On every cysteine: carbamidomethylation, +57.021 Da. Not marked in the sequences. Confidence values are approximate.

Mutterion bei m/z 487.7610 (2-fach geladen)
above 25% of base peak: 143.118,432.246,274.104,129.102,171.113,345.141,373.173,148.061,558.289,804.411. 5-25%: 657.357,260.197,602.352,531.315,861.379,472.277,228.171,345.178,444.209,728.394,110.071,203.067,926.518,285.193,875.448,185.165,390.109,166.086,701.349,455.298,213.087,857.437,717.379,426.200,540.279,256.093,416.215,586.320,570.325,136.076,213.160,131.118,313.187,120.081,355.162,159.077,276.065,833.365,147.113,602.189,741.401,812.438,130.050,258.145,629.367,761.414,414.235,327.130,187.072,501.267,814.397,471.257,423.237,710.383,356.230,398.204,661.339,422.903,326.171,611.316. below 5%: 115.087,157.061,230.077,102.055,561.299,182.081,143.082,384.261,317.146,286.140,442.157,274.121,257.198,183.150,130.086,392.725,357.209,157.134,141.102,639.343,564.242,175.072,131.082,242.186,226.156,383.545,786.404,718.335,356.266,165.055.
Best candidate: VASDAVKGVE (prob. 99%)
Mods: none
Elemental formula: C41H71N11O16
Calculated monoisotopic mass: 973.5080 Da
Backbone bonds with an ion: 8 of 9
Protein: Malate dehydrogenase, mitochondrial (mdh-2, O02640)
Protein positions: 281-290
Protein's organism: Caenorhabditis elegans
Peptide ends: one end was not made by the enzyme
Ion assignments:
mz,ion
148.061,y1 +E
432.246,y4 +KGV
531.315,y5 +V
602.352,y6 +A
717.379,y7 +D
804.411,y8 +S
875.448,y9 +A
171.113,b2 +VA
258.145,b3 +S
373.173,b4 +D
444.209,b5 +A
728.394,b8 +VKG
414.235,b9(2+) +V
130.050,y1-H2O
286.140,y3-H2O
786.404,y8-H2O
857.437,y9-H2O
355.162,b4-H2O
426.200,b5-H2O
710.383,b8-H2O
143.118,a2
345.178,a4
416.215,a5
256.093,internal ASD-H2O
274.104,internal ASD
285.193,internal VKG
345.141,internal ASDA
356.230,internal AVKG
384.261,internal VKGV
102.055,imm E

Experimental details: Organism(s): Caenorhabditis elegans. Sample conditions: strain: syp-4::ha(ie29); gfp::cosa-1(meIs8); genotype: HA-tagged SYP-4, GFP-tagged COSA-1; material: meiotic nuclei from germline; time: young adult (48 hours after L1); medium: peptone-enriched nematode growth medium with E. coli OP50; treatment: bait: anti-HA antibody (SYP-4::HA); extract: anti-HA immunoprecipitation, in-gel digestion. Proteolysis: chymotrypsin.